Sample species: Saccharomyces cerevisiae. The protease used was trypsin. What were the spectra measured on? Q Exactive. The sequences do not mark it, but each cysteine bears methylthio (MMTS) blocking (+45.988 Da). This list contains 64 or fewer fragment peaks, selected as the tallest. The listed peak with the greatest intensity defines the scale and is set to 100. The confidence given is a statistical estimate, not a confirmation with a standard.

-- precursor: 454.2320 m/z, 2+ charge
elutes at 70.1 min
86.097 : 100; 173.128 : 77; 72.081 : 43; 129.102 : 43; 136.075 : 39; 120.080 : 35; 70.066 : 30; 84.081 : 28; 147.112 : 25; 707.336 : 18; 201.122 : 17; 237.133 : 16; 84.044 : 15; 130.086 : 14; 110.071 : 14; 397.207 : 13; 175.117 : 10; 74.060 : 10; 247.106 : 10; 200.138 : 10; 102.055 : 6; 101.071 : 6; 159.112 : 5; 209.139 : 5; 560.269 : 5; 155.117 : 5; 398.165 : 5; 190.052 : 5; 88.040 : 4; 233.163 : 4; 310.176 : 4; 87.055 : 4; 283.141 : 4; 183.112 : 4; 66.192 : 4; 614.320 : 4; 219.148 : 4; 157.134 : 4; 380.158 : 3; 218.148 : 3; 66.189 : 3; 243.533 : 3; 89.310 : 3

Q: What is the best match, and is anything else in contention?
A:
1. TVFYSYK | 0.99

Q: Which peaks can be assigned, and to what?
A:
- 72.081: immonium V
- 74.060: a1
- 84.081: immonium K-NH3
- 120.080: immonium F
- 129.102: y1-H2O
- 130.086: y1-NH3
- 136.075: immonium Y
- 147.112: y1
- 173.128: a2
- 183.112: b2-H2O
- 201.122: b2
- 310.176: y2
- 397.207: y3
- 560.269: y4
- 707.336: y5

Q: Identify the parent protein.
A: E3 ubiquitin-protein ligase PEP5 (PEP5, P12868), residues 618 to 624.

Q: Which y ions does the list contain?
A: y1, y2, y3, y4 and y5.

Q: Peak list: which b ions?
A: b2.